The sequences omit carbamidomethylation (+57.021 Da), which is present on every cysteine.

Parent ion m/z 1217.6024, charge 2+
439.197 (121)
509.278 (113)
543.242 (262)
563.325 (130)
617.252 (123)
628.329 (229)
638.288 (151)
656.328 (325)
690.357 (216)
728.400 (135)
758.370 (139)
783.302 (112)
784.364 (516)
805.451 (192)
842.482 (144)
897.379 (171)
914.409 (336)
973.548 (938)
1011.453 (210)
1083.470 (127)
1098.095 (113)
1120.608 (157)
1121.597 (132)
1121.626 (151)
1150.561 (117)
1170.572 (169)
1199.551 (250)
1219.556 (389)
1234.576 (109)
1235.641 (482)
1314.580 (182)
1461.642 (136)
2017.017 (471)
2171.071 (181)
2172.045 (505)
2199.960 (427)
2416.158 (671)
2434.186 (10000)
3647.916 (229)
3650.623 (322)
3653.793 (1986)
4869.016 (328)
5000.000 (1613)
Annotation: 563.325 is y5, 805.451 is y7 +LE, 973.548 is y9 +PA, 1120.608 is y10 +F, 1235.641 is y11 +D, 543.242 is b5, 656.328 is b6 +I, 914.409 is b8 +EE, 1199.551 is b10 +WV, 1314.580 is b11 +D, 1461.642 is b12 +F, 897.379 is b8-NH3, 1083.470 is b9-NH3, 628.329 is a6, 2434.186 is precursor
Candidates: {"IEENGIEEWVDFPALETMLAK": "90%"}
Precursor mass error: +5.3 ppm | Matched intensity: 58% | Backbone bonds with an ion: 8 of 20 | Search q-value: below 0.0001 | Observed mass: 2433.190 Da

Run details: Sample source (organism): Adineta vaga. The digestion used trypsin. Note that the instrument was timsTOF Pro.